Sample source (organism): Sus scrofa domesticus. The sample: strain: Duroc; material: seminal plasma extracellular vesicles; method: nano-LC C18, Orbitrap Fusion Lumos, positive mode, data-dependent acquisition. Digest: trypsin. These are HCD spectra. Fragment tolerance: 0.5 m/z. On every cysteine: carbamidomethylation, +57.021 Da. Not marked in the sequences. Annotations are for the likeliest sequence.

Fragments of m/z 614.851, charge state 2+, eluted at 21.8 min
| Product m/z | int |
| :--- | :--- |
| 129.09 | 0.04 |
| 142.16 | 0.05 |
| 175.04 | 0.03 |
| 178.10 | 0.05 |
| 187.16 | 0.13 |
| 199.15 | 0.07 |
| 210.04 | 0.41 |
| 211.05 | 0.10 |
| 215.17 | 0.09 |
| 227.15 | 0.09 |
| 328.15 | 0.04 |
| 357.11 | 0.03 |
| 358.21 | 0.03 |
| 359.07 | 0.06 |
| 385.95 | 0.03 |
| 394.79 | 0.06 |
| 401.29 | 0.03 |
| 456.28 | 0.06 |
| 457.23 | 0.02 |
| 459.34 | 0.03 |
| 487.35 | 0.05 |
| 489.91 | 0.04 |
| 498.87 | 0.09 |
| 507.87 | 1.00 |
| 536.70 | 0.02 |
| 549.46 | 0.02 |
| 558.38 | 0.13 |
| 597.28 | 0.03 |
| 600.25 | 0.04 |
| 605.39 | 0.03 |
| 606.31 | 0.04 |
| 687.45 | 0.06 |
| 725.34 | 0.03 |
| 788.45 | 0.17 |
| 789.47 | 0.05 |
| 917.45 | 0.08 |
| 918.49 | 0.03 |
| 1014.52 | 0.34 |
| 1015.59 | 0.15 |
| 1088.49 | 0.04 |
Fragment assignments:
175.04 y1
187.16 a2
215.17 b2
394.79 y7²⁺
459.34 y8²⁺
487.35 y4
498.87 y9-H2O²⁺
507.87 y9²⁺
558.38 y10²⁺
687.45 y6
725.34 b7-NH3
788.45 y7
789.47 y7 iso1
917.45 y8
918.49 y8 iso1
1014.52 y9
1015.59 y9 iso1
Likeliest peptide: ITPETAEKLAR, firm, 99%
Mods: none
Chemical formula: C53H93N15O18
Calculated monoisotopic mass: 1227.6823 Da
Backbone bonds with an ion: 7 of 10
From protein: Cell division control protein 42 homolog (CDC42, Q007T2)
Precursor neutral mass: 1227.687 Da
Stretches of unproven order: A6-E7, K8-A10